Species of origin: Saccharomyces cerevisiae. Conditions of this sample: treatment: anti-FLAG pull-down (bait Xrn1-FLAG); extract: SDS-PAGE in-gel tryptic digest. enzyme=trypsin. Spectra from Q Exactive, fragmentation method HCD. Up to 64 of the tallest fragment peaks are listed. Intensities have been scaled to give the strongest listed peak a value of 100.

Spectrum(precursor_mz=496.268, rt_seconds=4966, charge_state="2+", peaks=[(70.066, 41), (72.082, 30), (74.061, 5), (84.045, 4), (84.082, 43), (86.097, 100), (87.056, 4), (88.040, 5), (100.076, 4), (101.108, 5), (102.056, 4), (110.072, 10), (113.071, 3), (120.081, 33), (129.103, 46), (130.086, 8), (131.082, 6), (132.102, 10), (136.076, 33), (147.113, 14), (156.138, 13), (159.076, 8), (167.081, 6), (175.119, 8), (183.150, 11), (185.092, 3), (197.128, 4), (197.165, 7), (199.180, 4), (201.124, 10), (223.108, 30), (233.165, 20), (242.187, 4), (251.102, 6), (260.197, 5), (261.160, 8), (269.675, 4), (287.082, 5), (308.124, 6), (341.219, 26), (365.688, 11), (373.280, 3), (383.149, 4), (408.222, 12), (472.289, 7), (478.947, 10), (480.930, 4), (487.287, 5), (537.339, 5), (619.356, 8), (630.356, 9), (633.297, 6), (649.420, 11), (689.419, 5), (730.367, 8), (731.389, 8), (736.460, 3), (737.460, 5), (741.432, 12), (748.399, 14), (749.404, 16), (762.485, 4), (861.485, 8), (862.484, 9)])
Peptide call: SYGFPVPPK [98%]
PTMs: none
Cleavages seen: 5 of 8
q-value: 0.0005
Protein: ATP-dependent RNA helicase HAS1 (HAS1, Q03532)
Organism: Saccharomyces cerevisiae
Observed mass: 990.521 Da
Order taken from the database: S1-Y2, P5-V6
Annotation:
P immonium	70.066
V immonium	72.082
K-NH3 immonium	84.082
K immonium	101.108
F immonium	120.081
y(1)-H2O	129.103
y(1)-NH3	130.086
Y immonium	136.076
y(1)	147.113
a(2)	223.108
b(2)	251.102
b(3)	308.124
y(3)	341.219
y(5)	537.339
b(6)-H2O	633.297
y(7)	741.432